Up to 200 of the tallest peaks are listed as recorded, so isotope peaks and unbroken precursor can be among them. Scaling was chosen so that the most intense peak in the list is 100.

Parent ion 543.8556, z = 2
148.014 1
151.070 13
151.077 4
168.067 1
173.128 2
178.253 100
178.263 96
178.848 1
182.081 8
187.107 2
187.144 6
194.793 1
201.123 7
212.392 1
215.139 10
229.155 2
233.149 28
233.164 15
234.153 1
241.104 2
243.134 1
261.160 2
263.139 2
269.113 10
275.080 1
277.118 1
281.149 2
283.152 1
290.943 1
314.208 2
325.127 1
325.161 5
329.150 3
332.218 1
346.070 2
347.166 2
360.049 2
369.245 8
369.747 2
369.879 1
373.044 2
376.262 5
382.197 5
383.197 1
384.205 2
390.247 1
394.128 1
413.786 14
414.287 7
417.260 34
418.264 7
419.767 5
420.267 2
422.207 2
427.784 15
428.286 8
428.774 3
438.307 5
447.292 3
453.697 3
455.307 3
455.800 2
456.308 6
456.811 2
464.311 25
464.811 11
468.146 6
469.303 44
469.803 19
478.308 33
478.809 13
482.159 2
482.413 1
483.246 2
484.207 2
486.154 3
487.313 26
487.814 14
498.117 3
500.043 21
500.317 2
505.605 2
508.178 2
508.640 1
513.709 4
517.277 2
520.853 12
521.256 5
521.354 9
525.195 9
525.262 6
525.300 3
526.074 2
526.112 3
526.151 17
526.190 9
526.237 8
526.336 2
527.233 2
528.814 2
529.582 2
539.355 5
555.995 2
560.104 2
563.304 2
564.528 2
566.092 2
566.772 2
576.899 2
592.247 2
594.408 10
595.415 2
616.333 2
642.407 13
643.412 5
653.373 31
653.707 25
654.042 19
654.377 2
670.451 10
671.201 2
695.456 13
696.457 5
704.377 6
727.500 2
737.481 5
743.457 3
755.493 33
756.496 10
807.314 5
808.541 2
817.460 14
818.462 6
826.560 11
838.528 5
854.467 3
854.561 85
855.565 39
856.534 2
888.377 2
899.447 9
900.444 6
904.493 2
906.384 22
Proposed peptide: FIRPKLVTI
Confidence in the match: 99%
Lower-ranked matches: none found
Monoisotopic mass: 1085.6961 Da
Matched intensity: 37%
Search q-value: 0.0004
Residues the ladder does not order: F1-I2, P4-K5
Peak identities:
m/z 215.139: y_2-H2O
m/z 233.149: y_2
m/z 233.164: a_2
m/z 234.153: y_2 isotope
m/z 261.160: b_2
m/z 314.208: y_3-H2O
m/z 332.218: y_3
m/z 369.245: b_6-H2O++
m/z 369.747: b_6-H2O++ isotope
m/z 417.260: b_3
m/z 418.264: b_3 isotope
m/z 427.784: b_7++
m/z 428.286: b_7++ isotope
m/z 438.307: PKLV internal
m/z 469.303: b_8-H2O++
m/z 469.803: b_8-H2O++ isotope
m/z 478.308: b_8++
m/z 478.809: b_8++ isotope
m/z 539.355: PKLVT internal
m/z 642.407: b_5
m/z 643.412: b_5 isotope
m/z 670.451: y_6
m/z 727.500: a_6
m/z 737.481: b_6-H2O
m/z 755.493: b_6
m/z 756.496: b_6 isotope
m/z 808.541: y_7-H2O
m/z 854.561: b_7
m/z 855.565: b_7 isotope

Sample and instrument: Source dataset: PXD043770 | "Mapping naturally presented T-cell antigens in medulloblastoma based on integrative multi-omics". The material is from Homo sapiens. Recorded for this sample: material: brain tumor tissue; clinical group: medulloblastoma; extract: HLA class I immunoprecipitation (W6/32). Measurement was carried out with no protease digestion. Instrument: Orbitrap Fusion Lumos; fragmentation: CID.